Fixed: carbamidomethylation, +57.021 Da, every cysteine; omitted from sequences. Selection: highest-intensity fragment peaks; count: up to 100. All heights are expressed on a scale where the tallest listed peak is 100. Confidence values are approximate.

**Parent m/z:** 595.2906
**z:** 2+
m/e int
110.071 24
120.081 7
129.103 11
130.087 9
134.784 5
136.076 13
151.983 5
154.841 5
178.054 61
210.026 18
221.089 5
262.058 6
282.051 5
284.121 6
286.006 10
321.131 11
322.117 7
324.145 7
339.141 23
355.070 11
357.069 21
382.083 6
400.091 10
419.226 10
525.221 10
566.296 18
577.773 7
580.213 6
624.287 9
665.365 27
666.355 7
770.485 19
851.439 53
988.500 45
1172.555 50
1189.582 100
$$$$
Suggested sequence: GPSLNPVLDYD (confidence 45%); something else (confidence 55%)
Matched peaks:
136.076: immonium Y
525.221: y4
566.296: b6
624.287: y5
665.365: b7

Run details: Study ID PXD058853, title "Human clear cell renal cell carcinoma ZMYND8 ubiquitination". Species: Homo sapiens. The study asks how the ubiquitin ligase adaptor SPOP modifies ZMYND8 in clear cell renal cell carcinoma and drives mTOR inhibitor resistance. For this dataset, tagged ZMYND8 was co-expressed with ubiquitin and SPOP in 293T cells and immunopurified (anti-HA or anti-Flag) to map ubiquitination sites. Sample conditions: strain: HEK293T; material: cell lysate immunoprecipitate; genotype: overexpression of tagged ZMYND8, ubiquitin and SPOP. Proteolytic enzyme: trypsin. Acquisition instrument: LTQ Orbitrap Elite. Fragment m/z values are singly charged equivalents where a charge could be assigned, and as recorded otherwise.